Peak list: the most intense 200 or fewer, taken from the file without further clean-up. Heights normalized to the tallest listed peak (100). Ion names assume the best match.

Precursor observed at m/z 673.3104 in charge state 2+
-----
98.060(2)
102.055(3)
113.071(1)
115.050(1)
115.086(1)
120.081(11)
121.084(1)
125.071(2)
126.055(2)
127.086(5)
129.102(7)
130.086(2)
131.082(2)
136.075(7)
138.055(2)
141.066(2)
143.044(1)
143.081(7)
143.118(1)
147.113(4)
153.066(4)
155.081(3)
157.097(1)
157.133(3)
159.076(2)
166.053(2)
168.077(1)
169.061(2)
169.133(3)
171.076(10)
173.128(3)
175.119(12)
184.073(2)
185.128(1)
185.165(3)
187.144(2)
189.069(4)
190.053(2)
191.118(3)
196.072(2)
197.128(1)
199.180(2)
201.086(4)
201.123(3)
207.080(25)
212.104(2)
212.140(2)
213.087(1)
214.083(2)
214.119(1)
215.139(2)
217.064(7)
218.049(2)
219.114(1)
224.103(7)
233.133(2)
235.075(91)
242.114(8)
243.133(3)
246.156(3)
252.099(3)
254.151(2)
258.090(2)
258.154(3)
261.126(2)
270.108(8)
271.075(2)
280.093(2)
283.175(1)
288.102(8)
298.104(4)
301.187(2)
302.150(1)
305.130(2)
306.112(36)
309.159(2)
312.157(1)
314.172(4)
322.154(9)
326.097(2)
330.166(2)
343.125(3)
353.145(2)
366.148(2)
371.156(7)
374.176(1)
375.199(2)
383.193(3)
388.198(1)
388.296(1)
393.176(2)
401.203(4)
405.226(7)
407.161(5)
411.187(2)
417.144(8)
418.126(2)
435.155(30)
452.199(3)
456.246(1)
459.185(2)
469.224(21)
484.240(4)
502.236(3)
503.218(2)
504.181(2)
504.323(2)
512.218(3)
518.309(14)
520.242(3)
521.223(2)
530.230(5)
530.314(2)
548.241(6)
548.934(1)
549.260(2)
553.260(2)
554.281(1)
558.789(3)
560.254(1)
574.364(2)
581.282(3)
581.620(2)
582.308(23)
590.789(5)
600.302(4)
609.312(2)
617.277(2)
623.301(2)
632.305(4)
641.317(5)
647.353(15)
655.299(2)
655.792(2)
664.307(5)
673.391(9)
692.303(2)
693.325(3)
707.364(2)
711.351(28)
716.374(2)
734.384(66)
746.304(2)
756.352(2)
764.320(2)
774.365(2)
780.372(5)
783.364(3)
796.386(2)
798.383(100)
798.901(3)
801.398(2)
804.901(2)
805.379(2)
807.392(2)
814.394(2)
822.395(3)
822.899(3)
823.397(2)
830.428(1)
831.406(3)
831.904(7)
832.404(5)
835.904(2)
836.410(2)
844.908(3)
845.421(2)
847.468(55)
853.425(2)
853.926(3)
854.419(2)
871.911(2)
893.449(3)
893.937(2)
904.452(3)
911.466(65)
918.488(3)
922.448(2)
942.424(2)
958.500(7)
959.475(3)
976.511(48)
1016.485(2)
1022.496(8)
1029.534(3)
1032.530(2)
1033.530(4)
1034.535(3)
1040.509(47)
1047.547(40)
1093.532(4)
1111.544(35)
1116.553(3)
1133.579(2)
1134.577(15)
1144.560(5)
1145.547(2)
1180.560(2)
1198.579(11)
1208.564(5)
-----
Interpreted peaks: 102.055 = immonium E, 120.081 = immonium F, 121.084 = immonium F iso1, 131.082 = int(SA-CO), 141.066 = int(SA-H2O), 159.076 = int(SA), 171.076 = b2-CH4SO, 173.128 = int(LS-CO), 175.119 = y1, 201.086 = int(AE), 201.123 = int(LS), 207.080 = a2, 215.139 = int(EL-CO), 217.064 = b2-H2O, 235.075 = b2, 242.114 = b3-CH4SO, 243.133 = int(EL), 258.154 = y2-CH4SO, 288.102 = b3-H2O, 305.130 = y2-NH3, 306.112 = b3, 312.157 = int(ELS-H2O), 314.172 = int(AEL), 322.154 = y2, 330.166 = int(ELS), 371.156 = b4-CH4SO, 401.203 = int(SAEL), 405.226 = y3-CH4SO, 407.161 = a4, 417.144 = b4-H2O, 435.155 = b4, 452.199 = y3-NH3, 469.224 = y3, 484.240 = b5-CH4SO, 518.309 = y4-CH4SO, 520.242 = a5, 530.230 = b5-H2O, 548.241 = b5, 582.308 = y4, 590.789 = y10-H2O++, 647.353 = y5-CH4SO, 664.307 = p-H2O++, 711.351 = y5, 734.384 = y6-CH4SO, 746.304 = b7-H2O, 764.320 = b7, 780.372 = y6-H2O, 798.383 = y6, 847.468 = y7-CH4SO, 893.449 = y7-H2O, 911.466 = y7, 976.511 = y8-CH4SO, 1022.496 = y8-H2O, 1040.509 = y8, 1047.547 = y9-CH4SO, 1093.532 = y9-H2O, 1111.544 = y9, 1134.577 = y10-CH4SO, 1180.560 = y10-H2O, 1198.579 = y10
Interpretation: M(+15.99)SAELSELFM(+15.99)R
Assignment confidence: confident, 99%
Next best: n/a
Calculated monoisotopic mass: 1344.6054 Da
Precursor error: +0.6 ppm
Explained intensity: 73%
Cleavages seen: 10 of 10
Protein match: ATP-dependent zinc metalloprotease FTSH 12 (KIW84_044279, A0A9D4XHG0)

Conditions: The sample was obtained from Lathyrus oleraceus. Sample details: material: chloroplast membrane fraction; extract: sucrose gradient membrane fraction, in-gel tryptic digest. Enzyme: trypsin. The mass spectrometer was Orbitrap Eclipse.